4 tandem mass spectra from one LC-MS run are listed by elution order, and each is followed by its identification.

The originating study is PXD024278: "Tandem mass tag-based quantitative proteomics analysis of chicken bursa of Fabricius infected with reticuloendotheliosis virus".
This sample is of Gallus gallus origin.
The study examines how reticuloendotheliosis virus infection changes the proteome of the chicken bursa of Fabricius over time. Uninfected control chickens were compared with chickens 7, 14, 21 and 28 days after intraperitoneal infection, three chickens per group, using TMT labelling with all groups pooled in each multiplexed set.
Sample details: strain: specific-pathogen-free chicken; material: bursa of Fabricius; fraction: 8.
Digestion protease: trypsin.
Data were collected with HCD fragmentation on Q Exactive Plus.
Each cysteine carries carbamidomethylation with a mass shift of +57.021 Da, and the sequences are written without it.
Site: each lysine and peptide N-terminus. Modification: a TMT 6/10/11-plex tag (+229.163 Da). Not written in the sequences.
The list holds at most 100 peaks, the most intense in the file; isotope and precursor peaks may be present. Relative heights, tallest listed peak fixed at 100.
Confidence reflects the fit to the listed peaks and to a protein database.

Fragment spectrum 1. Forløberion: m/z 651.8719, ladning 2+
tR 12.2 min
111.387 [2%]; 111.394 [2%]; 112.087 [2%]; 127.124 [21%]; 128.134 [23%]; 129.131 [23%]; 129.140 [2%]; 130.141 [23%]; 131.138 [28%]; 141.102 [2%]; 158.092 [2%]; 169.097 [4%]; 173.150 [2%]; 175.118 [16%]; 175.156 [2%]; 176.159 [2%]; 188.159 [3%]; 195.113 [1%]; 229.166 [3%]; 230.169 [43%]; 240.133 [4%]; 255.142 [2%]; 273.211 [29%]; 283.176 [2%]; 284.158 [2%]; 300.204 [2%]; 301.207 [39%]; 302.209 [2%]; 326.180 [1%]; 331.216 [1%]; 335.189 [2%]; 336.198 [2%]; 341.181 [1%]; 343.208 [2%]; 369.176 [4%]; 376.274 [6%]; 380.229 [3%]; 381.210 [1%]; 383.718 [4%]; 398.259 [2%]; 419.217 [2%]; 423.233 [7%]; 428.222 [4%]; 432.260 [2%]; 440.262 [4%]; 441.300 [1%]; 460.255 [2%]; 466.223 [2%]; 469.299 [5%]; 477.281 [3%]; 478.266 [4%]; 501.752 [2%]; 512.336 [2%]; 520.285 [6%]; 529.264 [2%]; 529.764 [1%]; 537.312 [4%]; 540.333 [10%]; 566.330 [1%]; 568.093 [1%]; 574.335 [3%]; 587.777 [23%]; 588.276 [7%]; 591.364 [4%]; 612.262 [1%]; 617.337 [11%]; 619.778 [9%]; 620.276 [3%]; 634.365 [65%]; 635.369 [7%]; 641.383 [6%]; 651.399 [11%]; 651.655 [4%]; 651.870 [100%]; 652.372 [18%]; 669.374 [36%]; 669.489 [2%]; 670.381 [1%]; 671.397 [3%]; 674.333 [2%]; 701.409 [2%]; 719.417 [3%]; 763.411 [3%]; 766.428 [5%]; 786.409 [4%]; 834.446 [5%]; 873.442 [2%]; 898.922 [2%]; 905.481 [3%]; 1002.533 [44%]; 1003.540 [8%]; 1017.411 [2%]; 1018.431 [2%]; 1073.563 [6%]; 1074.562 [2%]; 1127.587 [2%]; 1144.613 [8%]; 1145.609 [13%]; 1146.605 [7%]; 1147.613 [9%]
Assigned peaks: imm(R-NH3) (112.087); reporter (127.124); reporter (128.134); reporter (129.131); reporter (129.140); reporter (130.141); reporter (131.138); int(PA-CO) (141.102); y1-NH3 (158.092); int(PA) (169.097); y1 (175.118); int(PP) (195.113); whole tag (230.169); int(PAA) (240.133); a1 (273.211); b1 (301.207); b1 isotope (302.209); y3-NH3 (326.180); y3 (343.208); int(PAAE) (369.176); b2 (398.259); y4-NH3 (423.233); y4 (440.262); a3 (441.300); int(PPPPA) (460.255); b3 (469.299); a4 (512.336); y5-NH3 (520.285); y5 (537.312); b4 (540.333); y6-NH3 (617.337); y6 (634.365); y6 isotope (635.369); a5 (641.383); precursor²⁺ (651.870); precursor²⁺ isotope (652.372); b5 (669.374); b5 isotope (670.381); y7 (763.411); b6 (766.428); y8 (834.446); y9 (905.481); y10 (1002.533); y10 isotope (1003.540)
Sequence: APAAEPPPPAR
Posterior probability: 99%

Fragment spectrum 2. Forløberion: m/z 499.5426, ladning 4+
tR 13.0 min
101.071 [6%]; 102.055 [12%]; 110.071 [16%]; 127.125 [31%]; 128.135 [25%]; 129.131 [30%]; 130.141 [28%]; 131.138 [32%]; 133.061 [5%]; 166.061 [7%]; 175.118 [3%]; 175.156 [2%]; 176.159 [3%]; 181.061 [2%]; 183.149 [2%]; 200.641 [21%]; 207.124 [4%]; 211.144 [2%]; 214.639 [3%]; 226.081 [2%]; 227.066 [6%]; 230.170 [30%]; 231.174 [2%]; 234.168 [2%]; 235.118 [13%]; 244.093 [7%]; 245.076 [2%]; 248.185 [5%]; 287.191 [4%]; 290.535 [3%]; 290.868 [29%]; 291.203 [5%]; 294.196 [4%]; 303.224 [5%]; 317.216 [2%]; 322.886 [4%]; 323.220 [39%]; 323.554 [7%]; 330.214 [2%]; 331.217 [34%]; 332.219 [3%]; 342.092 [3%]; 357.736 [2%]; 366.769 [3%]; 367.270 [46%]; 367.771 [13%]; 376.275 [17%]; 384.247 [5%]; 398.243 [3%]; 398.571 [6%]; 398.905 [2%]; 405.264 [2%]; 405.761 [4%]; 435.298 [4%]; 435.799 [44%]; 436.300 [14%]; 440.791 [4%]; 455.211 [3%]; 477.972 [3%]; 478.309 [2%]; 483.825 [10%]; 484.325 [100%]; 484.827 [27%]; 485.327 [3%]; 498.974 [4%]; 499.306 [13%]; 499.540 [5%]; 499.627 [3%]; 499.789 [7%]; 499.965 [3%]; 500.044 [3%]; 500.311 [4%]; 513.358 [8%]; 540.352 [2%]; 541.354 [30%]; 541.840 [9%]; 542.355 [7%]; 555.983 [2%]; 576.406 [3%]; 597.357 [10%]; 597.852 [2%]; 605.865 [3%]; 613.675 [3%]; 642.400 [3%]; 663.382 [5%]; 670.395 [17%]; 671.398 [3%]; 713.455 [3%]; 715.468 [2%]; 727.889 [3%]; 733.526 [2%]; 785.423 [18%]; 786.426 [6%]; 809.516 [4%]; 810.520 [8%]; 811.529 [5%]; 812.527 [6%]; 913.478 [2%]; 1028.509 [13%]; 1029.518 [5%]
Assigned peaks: imm(Q) (101.071); imm(E) (102.055); imm(H) (110.071); reporter (127.125); reporter (128.135); reporter (129.131); reporter (130.141); reporter (131.138); int(PL-CO) (183.149); int(PH-CO) (207.124); int(PL) (211.144); int(ED-H2O) (227.066); whole tag (230.170); whole tag isotope (231.174); int(PH) (235.118); int(DQ) (244.093); int(ED) (245.076); y3³⁺ (290.868); y3³⁺ isotope (291.203); a1 (303.224); y4³⁺ (323.220); y4³⁺ isotope (323.554); b1 (331.217); b1 isotope (332.219); y2²⁺ (367.270); y2²⁺ isotope (367.771); y1 (376.275); y3²⁺ (435.799); y3²⁺ isotope (436.300); int(PLED) (455.211); y4²⁺ (484.325); y4²⁺ isotope (484.827); y4²⁺ 2nd isotope (485.327); precursor⁴⁺ (499.540); precursor⁴⁺ isotope (499.789); precursor⁴⁺ 2nd isotope (500.044); a3 (513.358); b3 (541.354); y5²⁺ (541.840); b3 isotope (542.355); y6-NH3²⁺ (597.357); y6²⁺ (605.865); a4 (642.400); y7²⁺ (663.382); b4 (670.395); b4 isotope (671.398); y2 (733.526); b5 (785.423); b5 isotope (786.426); b6 (913.478); b7 (1028.509); b7 isotope (1029.518)
Sequence: TPLEDQDPHKK
Posterior probability: 99%

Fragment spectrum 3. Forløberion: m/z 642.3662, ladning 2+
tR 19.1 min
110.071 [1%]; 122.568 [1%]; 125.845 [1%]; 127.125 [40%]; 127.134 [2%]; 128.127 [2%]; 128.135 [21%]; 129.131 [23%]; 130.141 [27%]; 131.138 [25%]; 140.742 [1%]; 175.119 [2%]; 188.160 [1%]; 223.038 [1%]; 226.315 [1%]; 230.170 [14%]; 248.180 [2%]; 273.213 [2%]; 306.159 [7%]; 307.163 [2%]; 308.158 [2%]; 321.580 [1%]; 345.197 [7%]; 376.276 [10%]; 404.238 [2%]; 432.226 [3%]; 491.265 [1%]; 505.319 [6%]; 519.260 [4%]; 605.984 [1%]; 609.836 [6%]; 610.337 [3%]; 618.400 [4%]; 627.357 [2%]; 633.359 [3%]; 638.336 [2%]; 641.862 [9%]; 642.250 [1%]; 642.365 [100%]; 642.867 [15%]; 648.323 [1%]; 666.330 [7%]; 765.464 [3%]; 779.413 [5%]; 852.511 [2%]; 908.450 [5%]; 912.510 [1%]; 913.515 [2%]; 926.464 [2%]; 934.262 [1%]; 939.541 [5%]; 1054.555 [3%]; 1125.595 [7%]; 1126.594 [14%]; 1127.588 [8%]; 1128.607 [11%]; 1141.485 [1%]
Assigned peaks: reporter (127.125); reporter (127.134); reporter (128.127); reporter (128.135); reporter (129.131); reporter (130.141); reporter (131.138); whole tag (230.170); b1 (345.197); y1 (376.276); a2 (404.238); b2 (432.226); a3 (491.265); y2 (505.319); b3 (519.260); y3 (618.400); precursor-H2O²⁺ (633.359); a4 (638.336); precursor²⁺ (642.365); precursor²⁺ isotope (642.867); b4-H2O (648.323); b4 (666.330); y4 (765.464); b5 (779.413); y5 (852.511); b6 (908.450); y6 (939.541)
Sequence: DSSFIEK
Posterior probability: 99%

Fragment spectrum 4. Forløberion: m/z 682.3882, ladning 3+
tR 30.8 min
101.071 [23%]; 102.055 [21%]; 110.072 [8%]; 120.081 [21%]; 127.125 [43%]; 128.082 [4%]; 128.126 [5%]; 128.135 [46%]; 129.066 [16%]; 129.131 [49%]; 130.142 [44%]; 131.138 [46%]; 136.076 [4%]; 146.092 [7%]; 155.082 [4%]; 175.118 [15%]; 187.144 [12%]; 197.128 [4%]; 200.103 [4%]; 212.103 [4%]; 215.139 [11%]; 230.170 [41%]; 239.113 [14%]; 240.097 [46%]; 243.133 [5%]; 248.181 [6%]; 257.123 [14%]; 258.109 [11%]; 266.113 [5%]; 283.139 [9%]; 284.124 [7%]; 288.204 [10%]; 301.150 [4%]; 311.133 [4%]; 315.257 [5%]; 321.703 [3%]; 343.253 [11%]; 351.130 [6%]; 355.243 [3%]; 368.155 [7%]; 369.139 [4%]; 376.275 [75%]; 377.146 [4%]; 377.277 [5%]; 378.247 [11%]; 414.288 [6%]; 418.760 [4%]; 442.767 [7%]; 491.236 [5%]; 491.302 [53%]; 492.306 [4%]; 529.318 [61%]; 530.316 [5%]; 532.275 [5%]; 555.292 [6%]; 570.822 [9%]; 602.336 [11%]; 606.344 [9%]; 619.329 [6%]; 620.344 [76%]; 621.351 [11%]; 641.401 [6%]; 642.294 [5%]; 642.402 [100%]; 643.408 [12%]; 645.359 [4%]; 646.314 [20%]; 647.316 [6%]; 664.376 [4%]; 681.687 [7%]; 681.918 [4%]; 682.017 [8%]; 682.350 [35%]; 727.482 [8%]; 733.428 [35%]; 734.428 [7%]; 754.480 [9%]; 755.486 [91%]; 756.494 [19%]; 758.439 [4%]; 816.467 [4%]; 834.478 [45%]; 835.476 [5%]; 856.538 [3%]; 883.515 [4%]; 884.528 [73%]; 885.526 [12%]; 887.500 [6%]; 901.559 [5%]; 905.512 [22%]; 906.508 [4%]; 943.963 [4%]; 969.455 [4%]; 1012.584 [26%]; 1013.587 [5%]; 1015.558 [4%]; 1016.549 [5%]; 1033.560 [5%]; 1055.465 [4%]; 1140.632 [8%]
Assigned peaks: imm(Q) (101.071); imm(E) (102.055); reporter (127.125); reporter (128.126); reporter (128.135); reporter (129.131); reporter (130.142); reporter (131.138); int(TL-CO) (187.144); int(TL-H2O) (197.128); int(QA) (200.103); int(TL) (215.139); whole tag (230.170); int(EQ-H2O) (240.097); int(LE) (243.133); int(QQ) (257.123); int(EQ) (258.109); int(QAT-H2O) (283.139); int(QAT) (301.150); a1 (315.257); b1 (343.253); y1 (376.275); y1 isotope (377.277); b2 (414.288); y2 (491.302); y2 isotope (492.306); b3 (529.318); y3-H2O (602.336); y3 (620.344); y3 isotope (621.351); b4 (642.402); b4 isotope (643.408); y4 (733.428); y4 isotope (734.428); b5 (755.486); b5 isotope (756.494); y5-H2O (816.467); y5 (834.478); y5 isotope (835.476); a6 (856.538); b6 (884.528); b6 isotope (885.526); y6-H2O (887.500); y6 (905.512); y6 isotope (906.508); b7 (1012.584); b7 isotope (1013.587); y7-H2O (1015.558); y7-NH3 (1016.549)
Sequence: IADLLEQQATLEDK
Posterior probability: 99%